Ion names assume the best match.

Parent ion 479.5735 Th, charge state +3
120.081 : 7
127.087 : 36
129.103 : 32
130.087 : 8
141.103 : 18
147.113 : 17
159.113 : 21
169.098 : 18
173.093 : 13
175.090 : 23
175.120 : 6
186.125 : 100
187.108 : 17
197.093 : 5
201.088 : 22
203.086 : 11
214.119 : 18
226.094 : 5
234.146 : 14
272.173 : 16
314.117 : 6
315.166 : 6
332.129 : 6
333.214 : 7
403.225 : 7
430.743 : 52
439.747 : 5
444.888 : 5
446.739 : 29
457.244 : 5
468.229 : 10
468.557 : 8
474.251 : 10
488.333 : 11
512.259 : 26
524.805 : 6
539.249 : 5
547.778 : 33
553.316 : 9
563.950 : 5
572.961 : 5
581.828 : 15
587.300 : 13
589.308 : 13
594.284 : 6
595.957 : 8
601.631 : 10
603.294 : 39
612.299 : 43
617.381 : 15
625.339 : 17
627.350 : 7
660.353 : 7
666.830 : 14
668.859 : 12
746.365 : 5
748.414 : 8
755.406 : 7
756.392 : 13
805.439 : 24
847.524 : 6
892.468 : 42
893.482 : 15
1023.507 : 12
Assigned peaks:
147.113  y1
488.333  y4
617.381  y5
748.414  y6
805.439  y7
403.225  y7^2
892.468  y8
446.739  y8^2
1023.507  y9
512.259  y9^2
547.778  y10^2
612.299  y11^2
214.119  b2
129.103  y1-H2O
130.087  y1-NH3
603.294  y11-H2O^2
197.093  b2-NH3
186.125  a2
315.166  a3
173.093  internal EA-CO
175.090  internal AM-CO
201.088  internal EA
203.086  internal AM
314.117  internal EAM-H2O
332.129  internal EAM
Rank 1: NVEAMSGMEGRKK (0.99)
Modified residues: none; Monoisotopic mass: 1435.6912 Da; Error: +5.2 ppm; Share of listed intensity explained: 55%; Neutral mass: 1435.699 Da; Stretches of unproven order: N1-V2, G10-K12

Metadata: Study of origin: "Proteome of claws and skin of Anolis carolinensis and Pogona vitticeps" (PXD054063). Species in the dataset: Anolis carolinensis and Pogona vitticeps. Sample details: material: back skin. The proteins underwent trypsin digestion. Fragmentation: HCD; instrument: Orbitrap Exploris 480.